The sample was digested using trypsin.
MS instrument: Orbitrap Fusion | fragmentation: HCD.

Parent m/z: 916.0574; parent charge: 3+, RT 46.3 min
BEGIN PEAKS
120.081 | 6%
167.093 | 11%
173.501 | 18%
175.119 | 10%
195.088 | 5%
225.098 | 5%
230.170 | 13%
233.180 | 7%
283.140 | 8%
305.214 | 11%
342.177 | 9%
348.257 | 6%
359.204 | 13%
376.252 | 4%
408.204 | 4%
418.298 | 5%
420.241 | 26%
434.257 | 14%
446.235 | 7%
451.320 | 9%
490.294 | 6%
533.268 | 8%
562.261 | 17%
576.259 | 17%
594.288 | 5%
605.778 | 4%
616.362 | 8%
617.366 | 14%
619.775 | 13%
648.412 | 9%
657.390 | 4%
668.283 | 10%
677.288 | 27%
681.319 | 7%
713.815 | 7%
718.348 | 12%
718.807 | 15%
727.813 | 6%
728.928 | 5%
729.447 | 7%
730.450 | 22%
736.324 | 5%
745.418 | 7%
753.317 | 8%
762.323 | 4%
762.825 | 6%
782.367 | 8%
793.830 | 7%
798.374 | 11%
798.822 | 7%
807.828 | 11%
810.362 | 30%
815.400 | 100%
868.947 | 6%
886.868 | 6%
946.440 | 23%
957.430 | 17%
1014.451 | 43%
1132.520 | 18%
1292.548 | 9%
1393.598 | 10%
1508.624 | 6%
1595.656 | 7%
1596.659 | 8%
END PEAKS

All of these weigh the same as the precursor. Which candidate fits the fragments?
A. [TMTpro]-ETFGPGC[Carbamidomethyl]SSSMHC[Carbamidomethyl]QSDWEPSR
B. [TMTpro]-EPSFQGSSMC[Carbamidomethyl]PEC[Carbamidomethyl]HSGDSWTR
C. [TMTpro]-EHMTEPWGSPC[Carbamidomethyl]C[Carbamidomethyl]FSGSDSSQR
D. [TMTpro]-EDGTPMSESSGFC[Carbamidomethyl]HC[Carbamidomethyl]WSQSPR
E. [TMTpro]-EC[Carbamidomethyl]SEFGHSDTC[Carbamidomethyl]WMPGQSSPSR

E, [TMTpro]-EC[Carbamidomethyl]SEFGHSDTC[Carbamidomethyl]WMPGQSSPSR.

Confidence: 99%
Peak annotations: y1 at 175.119 | y3 at 359.204 | y4 at 446.235 | y5 at 533.268 | y7 at 718.348 | y8 at 815.400 | y8 2+ at 408.204 | y9 at 946.440 | y10 at 1132.520 | y11 at 1292.548 | y12 at 1393.598 | y13 at 1508.624 | y14 at 1595.656 | b1 at 434.257 | b2 at 594.288 | b3 at 681.319 | b4 at 810.362 | b5 at 957.430 | b6 at 1014.451 | b7 2+ at 576.259 | b8 2+ at 619.775 | b9 2+ at 677.288 | b10 2+ at 727.813 | b11 2+ at 807.828 | y3-NH3 at 342.177 | y8-NH3 at 798.374 | b9-H2O 2+ at 668.283 | b10-H2O 2+ at 718.807 | b11-H2O 2+ at 798.822 | a4 at 782.367 | internal GH-CO at 167.093 | internal GH at 195.088 | internal HS at 225.098 | internal PGQ at 283.140 | imm(F) at 120.081 | intact tag at 305.214 | y14 iso1 at 1596.659